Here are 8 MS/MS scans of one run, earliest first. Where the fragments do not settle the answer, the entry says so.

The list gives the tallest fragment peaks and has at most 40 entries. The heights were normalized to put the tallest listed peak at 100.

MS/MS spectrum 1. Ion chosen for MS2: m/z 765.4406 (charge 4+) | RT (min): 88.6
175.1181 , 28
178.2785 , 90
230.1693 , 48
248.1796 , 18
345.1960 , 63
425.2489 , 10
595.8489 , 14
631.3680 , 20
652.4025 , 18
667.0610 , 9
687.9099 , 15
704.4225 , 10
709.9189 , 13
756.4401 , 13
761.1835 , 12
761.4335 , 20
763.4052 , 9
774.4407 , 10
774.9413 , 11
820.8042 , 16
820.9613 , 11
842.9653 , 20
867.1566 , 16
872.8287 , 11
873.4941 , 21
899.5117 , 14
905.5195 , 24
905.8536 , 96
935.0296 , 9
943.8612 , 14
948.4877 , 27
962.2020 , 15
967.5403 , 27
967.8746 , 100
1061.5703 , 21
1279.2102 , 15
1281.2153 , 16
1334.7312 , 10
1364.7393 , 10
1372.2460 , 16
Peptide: (tmt)-N(deam)VNFQK(tmt)AIHEK(tmt)LGQYASPVAR, probability 0.98
Monoisotopic mass: 3057.7332 Da
Annotation:
175.1181 , 28 y1
178.2785 , 90 unknown
230.1693 , 48 intact tag
248.1796 , 18 unknown
345.1960 , 63 b1
425.2489 , 10 y4-NH3
595.8489 , 14 b6²⁺
631.3680 , 20 b7²⁺
652.4025 , 18 unknown
667.0610 , 9 unknown
687.9099 , 15 b8²⁺
704.4225 , 10 b12³⁺
709.9189 , 13 y11²⁺
756.4401 , 13 b9²⁺
761.1835 , 12 prec-NH3⁴⁺
761.4335 , 20 prec-NH3⁴⁺ iso1
763.4052 , 9 y7
774.4407 , 10 y12²⁺
774.9413 , 11 y12²⁺ iso1
820.8042 , 16 unknown
820.9613 , 11 b10²⁺
842.9653 , 20 y13²⁺
867.1566 , 16 unknown
872.8287 , 11 unknown
873.4941 , 21 unknown
899.5117 , 14 y14²⁺
905.5195 , 24 b18³⁺
905.8536 , 96 unknown
935.0296 , 9 y15²⁺
943.8612 , 14 unknown
948.4877 , 27 y9
962.2020 , 15 unknown
967.5403 , 27 unknown
967.8746 , 100 unknown
1061.5703 , 21 y10
1279.2102 , 15 unknown
1281.2153 , 16 unknown
1334.7312 , 10 unknown
1364.7393 , 10 unknown
1372.2460 , 16 unknown

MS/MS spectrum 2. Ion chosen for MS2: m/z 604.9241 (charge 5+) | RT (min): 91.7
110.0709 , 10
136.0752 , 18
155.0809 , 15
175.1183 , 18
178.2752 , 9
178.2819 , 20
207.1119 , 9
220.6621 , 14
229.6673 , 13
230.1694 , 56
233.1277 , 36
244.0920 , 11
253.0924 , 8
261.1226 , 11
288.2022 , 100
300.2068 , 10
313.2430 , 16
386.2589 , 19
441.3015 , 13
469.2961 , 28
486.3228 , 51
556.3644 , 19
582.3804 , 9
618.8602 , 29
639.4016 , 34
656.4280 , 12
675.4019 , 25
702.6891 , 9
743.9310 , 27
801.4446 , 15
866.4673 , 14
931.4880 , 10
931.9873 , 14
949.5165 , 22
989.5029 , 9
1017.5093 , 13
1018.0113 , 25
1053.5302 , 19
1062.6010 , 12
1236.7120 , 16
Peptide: QK(tmt)LGPYAGDMEDHLSFLEK(tmt)DLR, probability 0.99
Monoisotopic mass: 3019.5843 Da
Annotation:
110.0709 , 10 immonium H
136.0752 , 18 immonium Y
155.0809 , 15 int GP
175.1183 , 18 y1
178.2752 , 9 unknown
178.2819 , 20 unknown
207.1119 , 9 unknown
220.6621 , 14 unknown
229.6673 , 13 unknown
230.1694 , 56 intact tag
233.1277 , 36 int PY-CO
244.0920 , 11 int AGD
253.0924 , 8 int DH
261.1226 , 11 int PY
288.2022 , 100 y2
300.2068 , 10 b3²⁺
313.2430 , 16 unknown
386.2589 , 19 unknown
441.3015 , 13 unknown
469.2961 , 28 b2-NH3
486.3228 , 51 b2
556.3644 , 19 unknown
582.3804 , 9 b3-NH3
618.8602 , 29 y8²⁺
639.4016 , 34 b4-NH3
656.4280 , 12 b4
675.4019 , 25 y9²⁺
702.6891 , 9 unknown
743.9310 , 27 y10²⁺
801.4446 , 15 y11²⁺
866.4673 , 14 unknown
931.4880 , 10 y13²⁺
931.9873 , 14 y13²⁺ iso1
949.5165 , 22 unknown
989.5029 , 9 unknown
1017.5093 , 13 y15²⁺
1018.0113 , 25 y15²⁺ iso1
1053.5302 , 19 unknown
1062.6010 , 12 unknown
1236.7120 , 16 y8

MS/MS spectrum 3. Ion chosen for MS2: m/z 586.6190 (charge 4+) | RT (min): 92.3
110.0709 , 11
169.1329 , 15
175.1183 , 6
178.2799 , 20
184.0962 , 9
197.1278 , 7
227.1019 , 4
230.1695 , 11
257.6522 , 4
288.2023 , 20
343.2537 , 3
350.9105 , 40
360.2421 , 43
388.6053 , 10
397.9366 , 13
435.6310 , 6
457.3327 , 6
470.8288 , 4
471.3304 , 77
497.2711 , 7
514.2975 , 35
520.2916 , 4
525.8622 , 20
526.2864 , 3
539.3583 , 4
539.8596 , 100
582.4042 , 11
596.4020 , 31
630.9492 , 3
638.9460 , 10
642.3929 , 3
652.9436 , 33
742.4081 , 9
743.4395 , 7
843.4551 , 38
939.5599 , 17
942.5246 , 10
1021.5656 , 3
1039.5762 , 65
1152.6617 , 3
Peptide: (tmt)-LQIK(tmt)HLLPVTK(succ)PEIR, probability 0.90
Monoisotopic mass: 2342.4455 Da
Annotation:
110.0709 , 11 immonium H
169.1329 , 15 int PV-CO
175.1183 , 6 y1
178.2799 , 20 unknown
184.0962 , 9 unknown
197.1278 , 7 int PV
227.1019 , 4 int PE
230.1695 , 11 intact tag
257.6522 , 4 y4²⁺
288.2023 , 20 y2
343.2537 , 3 b1
350.9105 , 40 unknown
360.2421 , 43 b5³⁺
388.6053 , 10 unknown
397.9366 , 13 b6³⁺
435.6310 , 6 b7³⁺
457.3327 , 6 unknown
470.8288 , 4 unknown
471.3304 , 77 b4²⁺
497.2711 , 7 y4-NH3
514.2975 , 35 y4
520.2916 , 4 y8²⁺
525.8622 , 20 unknown
526.2864 , 3 int PVTK(succ)
539.3583 , 4 unknown
539.8596 , 100 b5²⁺
582.4042 , 11 unknown
596.4020 , 31 b6²⁺
630.9492 , 3 unknown
638.9460 , 10 unknown
642.3929 , 3 unknown
652.9436 , 33 b7²⁺
742.4081 , 9 y5
743.4395 , 7 unknown
843.4551 , 38 y6
939.5599 , 17 unknown
942.5246 , 10 y7
1021.5656 , 3 y8-H2O
1039.5762 , 65 y8
1152.6617 , 3 y9

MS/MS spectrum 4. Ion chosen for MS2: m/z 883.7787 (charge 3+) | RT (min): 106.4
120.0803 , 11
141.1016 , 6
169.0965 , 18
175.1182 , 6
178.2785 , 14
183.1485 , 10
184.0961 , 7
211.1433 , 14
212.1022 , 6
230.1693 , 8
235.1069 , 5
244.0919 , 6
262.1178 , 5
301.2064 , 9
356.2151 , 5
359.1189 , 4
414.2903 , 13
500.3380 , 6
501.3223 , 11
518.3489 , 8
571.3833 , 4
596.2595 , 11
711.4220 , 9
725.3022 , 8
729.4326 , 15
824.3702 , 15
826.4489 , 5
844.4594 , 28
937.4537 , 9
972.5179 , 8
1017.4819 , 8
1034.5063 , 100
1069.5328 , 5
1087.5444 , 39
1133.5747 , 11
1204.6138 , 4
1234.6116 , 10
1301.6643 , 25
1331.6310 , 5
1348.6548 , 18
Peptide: (tmt)-ALSK(succ)DQDFNPAVPLVENFC(cam)R, probability 0.90
Monoisotopic mass: 2648.3107 Da
Annotation:
120.0803 , 11 immonium F
141.1016 , 6 int PA-CO
169.0965 , 18 int PA
175.1182 , 6 y1
178.2785 , 14 unknown
183.1485 , 10 int PL-CO
184.0961 , 7 unknown
211.1433 , 14 int PL
212.1022 , 6 int NP
230.1693 , 8 intact tag
235.1069 , 5 unknown
244.0919 , 6 int DQ
262.1178 , 5 int FN
301.2064 , 9 b1
356.2151 , 5 b4-H2O²⁺
359.1189 , 4 int DQD
414.2903 , 13 b2
500.3380 , 6 unknown
501.3223 , 11 b3
518.3489 , 8 unknown
571.3833 , 4 unknown
596.2595 , 11 y4
711.4220 , 9 b4-H2O
725.3022 , 8 y5
729.4326 , 15 b4
824.3702 , 15 y6
826.4489 , 5 b5-H2O
844.4594 , 28 b5
937.4537 , 9 y7
972.5179 , 8 b6
1017.4819 , 8 y8-NH3
1034.5063 , 100 y8
1069.5328 , 5 b7-H2O
1087.5444 , 39 b7
1133.5747 , 11 y9
1204.6138 , 4 y10
1234.6116 , 10 b8
1301.6643 , 25 y11
1331.6310 , 5 b9-NH3
1348.6548 , 18 b9

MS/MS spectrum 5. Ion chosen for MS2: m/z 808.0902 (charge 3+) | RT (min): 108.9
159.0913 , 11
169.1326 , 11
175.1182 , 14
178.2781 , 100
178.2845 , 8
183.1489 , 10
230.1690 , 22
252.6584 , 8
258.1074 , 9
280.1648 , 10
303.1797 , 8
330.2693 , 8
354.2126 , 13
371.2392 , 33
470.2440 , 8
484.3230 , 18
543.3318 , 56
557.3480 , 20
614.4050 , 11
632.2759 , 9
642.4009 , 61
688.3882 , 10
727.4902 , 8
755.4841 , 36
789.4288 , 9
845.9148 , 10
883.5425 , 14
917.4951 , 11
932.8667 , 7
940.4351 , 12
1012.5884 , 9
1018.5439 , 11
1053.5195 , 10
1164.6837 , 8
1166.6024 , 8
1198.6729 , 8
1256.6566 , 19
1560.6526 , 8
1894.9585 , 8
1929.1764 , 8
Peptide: (tmt)-ALEVLQEEDLID(-h2o)EDDIPVR, probability 0.25 / (tmt)-ALEVLQEEDLIDED(-h2o)DIPVR, probability 0.25 / (tmt)-ALEVLQEEDLIDEDD(-h2o)IPVR, probability 0.25 / (tmt)-ALEVLQEEDLIDE(-h2o)DDIPVR, probability 0.15
Annotation for the first candidate:
159.0913 , 11 unknown
169.1326 , 11 unknown
175.1182 , 14 y1
178.2781 , 100 unknown
178.2845 , 8 unknown
183.1489 , 10 unknown
230.1690 , 22 intact tag
252.6584 , 8 unknown
258.1074 , 9 int QE
280.1648 , 10 unknown
303.1797 , 8 unknown
330.2693 , 8 unknown
354.2126 , 13 y3-NH3
371.2392 , 33 y3
470.2440 , 8 unknown
484.3230 , 18 y4
543.3318 , 56 b3
557.3480 , 20 unknown
614.4050 , 11 a4
632.2759 , 9 unknown
642.4009 , 61 b4
688.3882 , 10 unknown
727.4902 , 8 a5
755.4841 , 36 b5
789.4288 , 9 unknown
845.9148 , 10 unknown
883.5425 , 14 b6
917.4951 , 11 unknown
932.8667 , 7 unknown
940.4351 , 12 y8
1012.5884 , 9 b7
1018.5439 , 11 unknown
1053.5195 , 10 y9
1164.6837 , 8 unknown
1166.6024 , 8 y10
1198.6729 , 8 unknown
1256.6566 , 19 b9
1560.6526 , 8 unknown
1894.9585 , 8 unknown
1929.1764 , 8 unknown

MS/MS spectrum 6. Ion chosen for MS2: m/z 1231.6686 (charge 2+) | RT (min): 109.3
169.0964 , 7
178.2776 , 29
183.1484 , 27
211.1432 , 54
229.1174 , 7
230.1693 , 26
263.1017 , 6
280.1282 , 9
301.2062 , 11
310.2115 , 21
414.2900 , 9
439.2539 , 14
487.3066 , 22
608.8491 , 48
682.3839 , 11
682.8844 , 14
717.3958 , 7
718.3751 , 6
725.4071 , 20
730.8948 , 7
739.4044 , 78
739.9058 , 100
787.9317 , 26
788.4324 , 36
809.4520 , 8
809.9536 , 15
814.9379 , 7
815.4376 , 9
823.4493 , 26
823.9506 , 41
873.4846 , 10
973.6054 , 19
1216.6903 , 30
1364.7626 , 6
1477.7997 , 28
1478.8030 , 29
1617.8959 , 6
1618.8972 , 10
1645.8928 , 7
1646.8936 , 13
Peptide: (tmt)-ALSK(tmt)DQDFNPAVPLVENF, probability 0.99
Monoisotopic mass: 2461.3259 Da
Annotation:
169.0964 , 7 unknown
178.2776 , 29 unknown
183.1484 , 27 unknown
211.1432 , 54 unknown
229.1174 , 7 unknown
230.1693 , 26 intact tag
263.1017 , 6 y2-NH3
280.1282 , 9 y2
301.2062 , 11 b1
310.2115 , 21 int VPL
414.2900 , 9 b2
439.2539 , 14 int PLVE
487.3066 , 22 unknown
608.8491 , 48 unknown
682.3839 , 11 unknown
682.8844 , 14 unknown
717.3958 , 7 unknown
718.3751 , 6 y6
725.4071 , 20 unknown
730.8948 , 7 b9-NH3²⁺
739.4044 , 78 b9²⁺
739.9058 , 100 b9²⁺ iso1
787.9317 , 26 b10²⁺
788.4324 , 36 b10²⁺ iso1
809.4520 , 8 unknown
809.9536 , 15 unknown
814.9379 , 7 b11-NH3²⁺
815.4376 , 9 b11-NH3²⁺ iso1
823.4493 , 26 b11²⁺
823.9506 , 41 b11²⁺ iso1
873.4846 , 10 unknown
973.6054 , 19 b5
1216.6903 , 30 b7
1364.7626 , 6 unknown
1477.7997 , 28 b9
1478.8030 , 29 b9 iso1
1617.8959 , 6 a11
1618.8972 , 10 a11 iso1
1645.8928 , 7 b11
1646.8936 , 13 b11 iso1

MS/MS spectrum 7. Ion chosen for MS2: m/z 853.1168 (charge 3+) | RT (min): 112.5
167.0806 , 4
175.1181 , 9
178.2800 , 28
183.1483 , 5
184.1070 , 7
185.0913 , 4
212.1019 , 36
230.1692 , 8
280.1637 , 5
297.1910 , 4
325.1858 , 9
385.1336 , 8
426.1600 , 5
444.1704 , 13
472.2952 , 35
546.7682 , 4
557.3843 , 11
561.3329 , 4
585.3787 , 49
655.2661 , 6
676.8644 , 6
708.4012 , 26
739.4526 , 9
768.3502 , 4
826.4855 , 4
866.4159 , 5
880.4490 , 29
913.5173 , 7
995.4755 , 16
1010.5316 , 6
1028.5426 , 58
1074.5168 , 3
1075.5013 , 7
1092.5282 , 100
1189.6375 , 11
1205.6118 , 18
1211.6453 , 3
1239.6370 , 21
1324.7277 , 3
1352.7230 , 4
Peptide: (tmt)-LEIPGSSDPNIIPDGDFSSLVR, probability 0.99
Monoisotopic mass: 2556.3274 Da
Annotation:
167.0806 , 4 unknown
175.1181 , 9 y1
178.2800 , 28 unknown
183.1483 , 5 unknown
184.1070 , 7 int PN-CO
185.0913 , 4 unknown
212.1019 , 36 int PN
230.1692 , 8 intact tag
280.1637 , 5 unknown
297.1910 , 4 unknown
325.1858 , 9 int PNI
385.1336 , 8 int PDGD
426.1600 , 5 unknown
444.1704 , 13 int PGSSD
472.2952 , 35 b2
546.7682 , 4 y10²⁺
557.3843 , 11 a3
561.3329 , 4 y5
585.3787 , 49 b3
655.2661 , 6 unknown
676.8644 , 6 unknown
708.4012 , 26 y6
739.4526 , 9 b5
768.3502 , 4 unknown
826.4855 , 4 b6
866.4159 , 5 unknown
880.4490 , 29 y8
913.5173 , 7 b7
995.4755 , 16 y9
1010.5316 , 6 b8-H2O
1028.5426 , 58 b8
1074.5168 , 3 y10-H2O
1075.5013 , 7 y10-NH3
1092.5282 , 100 y10
1189.6375 , 11 unknown
1205.6118 , 18 y11
1211.6453 , 3 a10
1239.6370 , 21 b10
1324.7277 , 3 a11
1352.7230 , 4 b11

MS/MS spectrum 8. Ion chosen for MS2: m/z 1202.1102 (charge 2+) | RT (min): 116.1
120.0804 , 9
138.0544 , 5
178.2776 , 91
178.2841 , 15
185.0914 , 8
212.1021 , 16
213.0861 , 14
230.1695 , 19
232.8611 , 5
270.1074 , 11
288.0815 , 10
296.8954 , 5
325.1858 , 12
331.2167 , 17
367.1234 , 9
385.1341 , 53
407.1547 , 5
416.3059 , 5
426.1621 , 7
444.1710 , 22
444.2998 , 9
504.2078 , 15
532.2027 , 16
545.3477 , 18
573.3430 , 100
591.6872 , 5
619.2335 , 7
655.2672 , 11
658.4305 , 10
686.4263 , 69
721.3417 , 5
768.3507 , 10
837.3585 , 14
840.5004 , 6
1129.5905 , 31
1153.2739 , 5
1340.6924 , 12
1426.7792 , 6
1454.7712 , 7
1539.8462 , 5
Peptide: (tmt)-TLEIPGSSDPNIIPDGDFSSL, probability 0.90
Monoisotopic mass: 2402.2056 Da
Annotation:
120.0804 , 9 immonium F
138.0544 , 5 unknown
178.2776 , 91 unknown
178.2841 , 15 unknown
185.0914 , 8 int DP-CO
212.1021 , 16 int PN
213.0861 , 14 int DP
230.1695 , 19 intact tag
232.8611 , 5 unknown
270.1074 , 11 int PDG
288.0815 , 10 int DGD
296.8954 , 5 unknown
325.1858 , 12 int PNI
331.2167 , 17 b1
367.1234 , 9 unknown
385.1341 , 53 int PDGD
407.1547 , 5 int GDFS
416.3059 , 5 a2
426.1621 , 7 unknown
444.1710 , 22 int PGSSD
444.2998 , 9 b2
504.2078 , 15 unknown
532.2027 , 16 int PDGDF
545.3477 , 18 a3
573.3430 , 100 b3
591.6872 , 5 unknown
619.2335 , 7 int PDGDFS
655.2672 , 11 unknown
658.4305 , 10 a4
686.4263 , 69 b4
721.3417 , 5 unknown
768.3507 , 10 unknown
837.3585 , 14 y8
840.5004 , 6 b6
1129.5905 , 31 b9
1153.2739 , 5 unknown
1340.6924 , 12 b11
1426.7792 , 6 unknown
1454.7712 , 7 unknown
1539.8462 , 5 unknown

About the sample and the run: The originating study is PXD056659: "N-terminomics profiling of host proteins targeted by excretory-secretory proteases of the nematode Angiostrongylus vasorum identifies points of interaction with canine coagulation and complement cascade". Species listed for the study: Canis lupus familiaris and Angiostrongylus vasorum. enzyme=trypsin. Note that the data were acquired on Orbitrap Fusion Lumos with HCD fragmentation.